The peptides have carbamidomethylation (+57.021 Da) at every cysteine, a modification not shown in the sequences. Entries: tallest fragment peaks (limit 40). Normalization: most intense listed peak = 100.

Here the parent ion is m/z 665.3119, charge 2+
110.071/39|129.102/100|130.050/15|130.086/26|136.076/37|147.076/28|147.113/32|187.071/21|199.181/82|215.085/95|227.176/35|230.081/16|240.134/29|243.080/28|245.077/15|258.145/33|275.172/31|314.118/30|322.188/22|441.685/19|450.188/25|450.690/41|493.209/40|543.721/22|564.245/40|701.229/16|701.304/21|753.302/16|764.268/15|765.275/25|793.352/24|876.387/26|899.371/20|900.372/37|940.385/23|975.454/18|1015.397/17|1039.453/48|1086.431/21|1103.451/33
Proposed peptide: ILYM[+15.9949]M[+15.9949]NEQKQ - confident
Elemental formula: C56H92N14O19S2; Error: -0.9 ppm; Bonds covered: 5 of 9; Observed mass: 1328.609 Da
Marked peaks: a2 at 199.181; y8-CH4SO at 1039.453; imm. Y at 136.076; b2 at 227.176; y2-NH3 at 258.145; y8 at 1103.451; y2 at 275.172; y1 at 147.076; y7-CH4SO at 876.387; y6 at 793.352; y7 at 940.385; y8-NH3^2+ at 543.721; y8-NH3 at 1086.431; y1-NH3 at 130.050

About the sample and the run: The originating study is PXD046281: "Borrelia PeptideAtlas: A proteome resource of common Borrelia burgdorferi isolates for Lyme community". Sample source (organism): Borreliella burgdorferi. Experimental condition: run type: fraction series; strain: B31-5A4; extract: total proteome, high pH reversed-phase fractionation; fraction: fraction 4.